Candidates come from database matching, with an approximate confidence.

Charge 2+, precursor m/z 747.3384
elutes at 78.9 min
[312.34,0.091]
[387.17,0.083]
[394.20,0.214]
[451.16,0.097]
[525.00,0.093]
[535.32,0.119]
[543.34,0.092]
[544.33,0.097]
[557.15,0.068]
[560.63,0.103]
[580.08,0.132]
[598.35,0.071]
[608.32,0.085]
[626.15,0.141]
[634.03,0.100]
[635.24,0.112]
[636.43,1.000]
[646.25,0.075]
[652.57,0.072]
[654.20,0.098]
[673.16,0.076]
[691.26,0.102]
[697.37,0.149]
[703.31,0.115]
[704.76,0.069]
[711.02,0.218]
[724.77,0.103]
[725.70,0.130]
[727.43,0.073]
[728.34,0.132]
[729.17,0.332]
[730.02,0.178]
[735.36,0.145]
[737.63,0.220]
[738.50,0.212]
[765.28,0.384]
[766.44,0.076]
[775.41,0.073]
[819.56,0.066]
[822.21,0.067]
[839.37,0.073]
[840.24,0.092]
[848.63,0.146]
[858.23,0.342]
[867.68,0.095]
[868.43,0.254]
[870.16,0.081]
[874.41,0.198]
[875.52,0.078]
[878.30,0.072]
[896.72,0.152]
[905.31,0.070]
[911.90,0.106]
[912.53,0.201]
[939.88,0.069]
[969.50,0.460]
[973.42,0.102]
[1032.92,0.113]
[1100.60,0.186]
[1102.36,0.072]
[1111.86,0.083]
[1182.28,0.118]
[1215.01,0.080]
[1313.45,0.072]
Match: MFDMGFEPQVMR[Label:13C(6)] - firm
Elemental formula: C59[13C]6H98N16O18S3 | Precursor mass error: +0.9 ppm | Matched intensity: 41% | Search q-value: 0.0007 | Source protein: Probable ATP-dependent RNA helicase DDX46 (Ddx46, Q569Z5) | Species: Mus musculus | Order not fixed by the main ion series: M1-F2, P8-V10
Fragment matches:
312.34  y(2)
636.43  y(5)
765.28  y(6)
912.53  y(7)
969.50  y(8)
1100.60  y(9)
608.32  y(10)++
394.20  b(3)
525.00  b(4)
729.17  b(6)
858.23  b(7)
1313.45  b(11)
840.24  b(7)-H2O
730.02  b(6) 13C
766.44  y(6) 13C

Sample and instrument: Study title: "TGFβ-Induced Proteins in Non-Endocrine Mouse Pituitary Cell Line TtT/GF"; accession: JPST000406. The sample under study is from Mus musculus. Recorded for this sample: strain: TtT/GF; material: cultured cells; silac mix: vehicle (light) and SB431542 TGFβ receptor I inhibitor (heavy); fraction: fraction 3. The protease here was trypsin. The instrument used was LTQ Orbitrap. MS2 resolution: low (0.5 m/z tolerance).